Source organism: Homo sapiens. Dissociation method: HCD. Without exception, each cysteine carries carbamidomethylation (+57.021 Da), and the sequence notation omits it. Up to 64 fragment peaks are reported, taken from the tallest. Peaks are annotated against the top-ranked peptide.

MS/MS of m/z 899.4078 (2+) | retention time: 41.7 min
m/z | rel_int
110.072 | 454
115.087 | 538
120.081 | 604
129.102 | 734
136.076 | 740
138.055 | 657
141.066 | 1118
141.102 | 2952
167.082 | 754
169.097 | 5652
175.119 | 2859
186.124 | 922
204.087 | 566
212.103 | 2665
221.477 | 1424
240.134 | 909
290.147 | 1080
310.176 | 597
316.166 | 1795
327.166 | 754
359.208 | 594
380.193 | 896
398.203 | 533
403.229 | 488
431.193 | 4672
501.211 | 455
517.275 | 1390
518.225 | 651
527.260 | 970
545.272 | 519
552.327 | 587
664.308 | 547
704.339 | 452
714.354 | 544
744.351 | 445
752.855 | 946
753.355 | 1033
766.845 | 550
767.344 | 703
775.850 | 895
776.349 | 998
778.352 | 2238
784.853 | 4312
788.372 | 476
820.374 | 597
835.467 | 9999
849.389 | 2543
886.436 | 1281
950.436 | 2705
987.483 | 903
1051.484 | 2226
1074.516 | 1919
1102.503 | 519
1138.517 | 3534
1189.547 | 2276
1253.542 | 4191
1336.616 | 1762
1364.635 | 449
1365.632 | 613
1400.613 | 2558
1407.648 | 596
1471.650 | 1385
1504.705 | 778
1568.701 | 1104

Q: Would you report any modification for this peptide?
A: Yes, the peptide has oxidation on M13.

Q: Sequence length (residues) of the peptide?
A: It contains 17 residues.

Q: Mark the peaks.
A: y1 +R 175.119; y2 +D 290.147; y3 +L 403.229; y4 +N 517.275; y5 +M(ox) 664.308; y6 +N 778.352; y7 +A 849.389; y8 +T 950.436; y9 +T 1051.484; y10 +S 1138.517; y11 +D 1253.542; y12 +F 1400.613; y13 +A 1471.650; y14 +P 1568.701; y14^2 784.853; y15^2 +A 820.374; b4 327.166; b5 +A 398.203; b6 +F 545.272; y6-64 714.354; y8-64 886.436; y9-64 987.483; y10-64 1074.516; y11-64 1189.547; y12-64 1336.616; y13-64 1407.648; y14-64 1504.705; y14-64^2 752.855; y14-18^2 775.850; y14-17^2 776.349; y15-64^2 788.372; b2-18 141.066; b3-18 212.103; b5-18 380.193; b6-18 527.260; internal-AP-28 141.102; internal-AP 169.097; internal-APA 240.134; internal-PAF 316.166; internal-PAFD 431.193; internal-PAFDS 518.225; F immonium 120.081; y14-64^2 M+1 753.355

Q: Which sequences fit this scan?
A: GTAPAFDSTTANM(ox)NLDR
Estimated probability: 99%

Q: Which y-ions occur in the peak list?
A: y1, y2, y3, y4, y5, y6, y7, y8, y9, y10, y11, y12, y13, y14 and y15.

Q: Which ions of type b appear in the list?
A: b4, b5 and b6.

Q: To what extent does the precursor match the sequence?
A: The calculated m/z equals 899.4072; accordingly, the error equals +0.6 ppm.